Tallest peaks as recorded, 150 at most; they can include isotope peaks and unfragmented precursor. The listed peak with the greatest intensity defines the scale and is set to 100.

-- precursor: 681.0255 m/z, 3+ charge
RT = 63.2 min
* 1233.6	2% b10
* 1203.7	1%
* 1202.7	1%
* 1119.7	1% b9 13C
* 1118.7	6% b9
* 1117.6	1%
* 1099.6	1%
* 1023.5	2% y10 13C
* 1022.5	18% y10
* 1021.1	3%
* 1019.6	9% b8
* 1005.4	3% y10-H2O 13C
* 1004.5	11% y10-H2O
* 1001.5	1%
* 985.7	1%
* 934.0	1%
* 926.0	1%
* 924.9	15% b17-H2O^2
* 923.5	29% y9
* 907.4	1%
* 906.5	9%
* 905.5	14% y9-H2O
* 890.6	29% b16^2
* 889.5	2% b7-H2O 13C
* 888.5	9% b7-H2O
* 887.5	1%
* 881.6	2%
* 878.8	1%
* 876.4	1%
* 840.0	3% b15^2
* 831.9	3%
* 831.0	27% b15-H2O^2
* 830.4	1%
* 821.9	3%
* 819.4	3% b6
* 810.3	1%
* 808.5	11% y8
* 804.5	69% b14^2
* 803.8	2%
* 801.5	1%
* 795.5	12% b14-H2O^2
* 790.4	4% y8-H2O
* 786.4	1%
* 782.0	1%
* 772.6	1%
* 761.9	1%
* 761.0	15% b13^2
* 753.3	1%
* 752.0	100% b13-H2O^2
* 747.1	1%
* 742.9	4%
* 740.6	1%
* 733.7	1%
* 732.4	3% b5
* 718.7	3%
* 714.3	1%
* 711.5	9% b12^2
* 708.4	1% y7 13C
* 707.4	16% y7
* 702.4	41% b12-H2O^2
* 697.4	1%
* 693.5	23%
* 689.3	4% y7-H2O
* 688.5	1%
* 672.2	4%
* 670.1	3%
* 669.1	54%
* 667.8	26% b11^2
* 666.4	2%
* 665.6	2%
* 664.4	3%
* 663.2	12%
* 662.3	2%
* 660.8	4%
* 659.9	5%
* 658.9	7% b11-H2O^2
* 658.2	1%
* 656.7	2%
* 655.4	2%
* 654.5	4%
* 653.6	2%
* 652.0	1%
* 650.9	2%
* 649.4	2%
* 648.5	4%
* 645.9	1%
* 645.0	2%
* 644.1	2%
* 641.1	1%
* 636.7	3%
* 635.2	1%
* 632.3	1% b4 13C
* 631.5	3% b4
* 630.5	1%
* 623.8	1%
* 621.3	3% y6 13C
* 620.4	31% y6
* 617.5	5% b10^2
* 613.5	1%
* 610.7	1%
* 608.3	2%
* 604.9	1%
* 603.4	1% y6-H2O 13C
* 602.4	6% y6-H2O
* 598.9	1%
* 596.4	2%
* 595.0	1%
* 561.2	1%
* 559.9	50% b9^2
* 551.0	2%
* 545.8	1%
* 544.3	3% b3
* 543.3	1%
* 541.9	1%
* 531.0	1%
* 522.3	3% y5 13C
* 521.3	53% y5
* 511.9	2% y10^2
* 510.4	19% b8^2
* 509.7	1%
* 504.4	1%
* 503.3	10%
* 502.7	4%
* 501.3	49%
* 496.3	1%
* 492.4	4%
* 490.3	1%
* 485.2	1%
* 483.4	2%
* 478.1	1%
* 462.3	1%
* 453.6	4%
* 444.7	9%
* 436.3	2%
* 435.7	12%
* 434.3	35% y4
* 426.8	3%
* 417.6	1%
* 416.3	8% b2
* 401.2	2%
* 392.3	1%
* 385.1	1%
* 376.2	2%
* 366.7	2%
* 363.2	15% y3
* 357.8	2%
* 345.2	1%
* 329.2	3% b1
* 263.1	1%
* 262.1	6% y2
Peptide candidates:
1. [+229.1629]-VSQSTSSLVDTSVSATSR (almost certain)
Theoretical neutral mass: 2040.0538 Da | Precursor mass error: +0.4 ppm | Cleavages seen: 15 of 17 | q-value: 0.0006 | Protein: Patatin-like phospholipase domain-containing protein 6 (PNPLA6, Q8IY17) | Species: Homo sapiens | Order not fixed by the main ion series: S7-L8, S17-R18

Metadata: The specimen is from Homo sapiens. Recorded for this sample: run type: fraction series; strain: Jurkat; material: cells; health: T-cell acute lymphoblastic leukemia cell line; time: 4 hours; tmt channels: vehicle (DMSO) x3, ALV1 1 µM, ALV2 1 µM; fraction: 8. Protein cleavage by trypsin. Mass spectrometer Orbitrap Fusion Lumos, fragmentation CID. Fragments were measured at unit resolution, so match them within 0.5 m/z.